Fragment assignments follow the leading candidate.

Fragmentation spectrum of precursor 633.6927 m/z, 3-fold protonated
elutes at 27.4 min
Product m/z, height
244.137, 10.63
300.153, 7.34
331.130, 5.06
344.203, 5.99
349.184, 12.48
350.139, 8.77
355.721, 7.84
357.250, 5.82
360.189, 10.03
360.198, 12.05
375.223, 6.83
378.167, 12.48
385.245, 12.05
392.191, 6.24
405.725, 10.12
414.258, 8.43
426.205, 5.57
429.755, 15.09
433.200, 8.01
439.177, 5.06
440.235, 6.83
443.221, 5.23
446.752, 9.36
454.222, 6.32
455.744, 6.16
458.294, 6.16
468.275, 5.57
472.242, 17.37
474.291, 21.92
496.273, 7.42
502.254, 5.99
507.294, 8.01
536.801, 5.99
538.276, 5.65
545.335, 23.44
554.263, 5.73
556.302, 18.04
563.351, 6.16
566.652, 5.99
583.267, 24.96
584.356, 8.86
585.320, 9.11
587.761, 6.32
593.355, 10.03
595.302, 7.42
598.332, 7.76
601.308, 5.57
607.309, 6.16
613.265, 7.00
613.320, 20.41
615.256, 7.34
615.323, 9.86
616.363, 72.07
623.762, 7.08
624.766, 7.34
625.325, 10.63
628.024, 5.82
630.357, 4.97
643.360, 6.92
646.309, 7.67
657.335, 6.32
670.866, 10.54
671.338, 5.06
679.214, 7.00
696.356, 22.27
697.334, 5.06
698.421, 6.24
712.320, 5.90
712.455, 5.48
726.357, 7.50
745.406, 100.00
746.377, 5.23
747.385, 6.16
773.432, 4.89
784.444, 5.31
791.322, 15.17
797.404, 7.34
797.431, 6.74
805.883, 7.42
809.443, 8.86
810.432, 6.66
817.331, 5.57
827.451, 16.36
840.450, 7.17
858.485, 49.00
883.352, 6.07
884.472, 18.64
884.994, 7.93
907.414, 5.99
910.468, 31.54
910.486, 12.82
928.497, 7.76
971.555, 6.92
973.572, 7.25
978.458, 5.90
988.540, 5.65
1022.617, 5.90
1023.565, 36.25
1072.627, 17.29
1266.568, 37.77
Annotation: {"385.245": "internal LGTL", "429.755": "y8++", "443.221": "b4", "474.291": "y4", "545.335": "y5", "556.302": "b5", "584.356": "y11-H2O++", "585.320": "a6", "593.355": "y11++", "595.302": "b6-H2O", "613.320": "b6", "616.363": "y6", "628.024": "precursor-NH3+++", "696.356": "b7-H2O", "745.406": "y7", "784.444": "y15-H2O++", "809.443": "b8-H2O", "827.451": "b8", "858.485": "y8", "884.994": "y17-NH3++", "910.486": "b9-H2O", "928.497": "b9", "1023.565": "b10-H2O", "1072.627": "y10"}
Shortlist:
#1 IAEELGTLTILEAADLVK (very strong)
Modified residues: none | Calculated monoisotopic mass: 1898.0612 Da | Precursor mass error: -2.6 ppm | Explained intensity: 45% | Protein match: Large ribosomal subunit protein bL12 (rplL, B2UQY3) | Residues: 7-24 | Species: Akkermansia muciniphila | Observed mass: 1898.056 Da | Stretches of unproven order: I1-E4, D15-K18

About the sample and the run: The analysed material came from Akkermansia muciniphila ATCC BAA-835. Conditions of this sample: strain: ATCC BAA-835; treatment: monoculture; medium: BHI base medium; material: cell pellet; time: 24 h. Proteolytic enzyme: trypsin. Instrument of acquisition: timsTOF Pro.